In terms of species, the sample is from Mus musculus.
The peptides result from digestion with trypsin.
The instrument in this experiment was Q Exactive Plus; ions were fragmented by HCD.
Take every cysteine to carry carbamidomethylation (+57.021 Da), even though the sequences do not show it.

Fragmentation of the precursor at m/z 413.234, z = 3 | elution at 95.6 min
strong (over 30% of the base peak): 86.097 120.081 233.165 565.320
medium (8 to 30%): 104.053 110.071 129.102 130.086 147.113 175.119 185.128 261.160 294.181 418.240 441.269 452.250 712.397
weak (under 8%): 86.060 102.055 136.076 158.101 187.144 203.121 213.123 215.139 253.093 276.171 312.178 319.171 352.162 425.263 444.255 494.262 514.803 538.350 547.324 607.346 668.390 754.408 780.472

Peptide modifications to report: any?
No reportable modification.

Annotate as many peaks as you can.
mz,ion
175.119,y1 +R
312.178,y2 +H
425.263,y3 +I
538.350,y4 +L
780.472,y6 +LE
261.160,y4-NH3++
86.097,imm(L/I)
102.055,imm(E)
110.071,imm(H)

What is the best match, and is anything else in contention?
TNLELELIHR
Conf.: highly likely, 95%
Other contenders: none found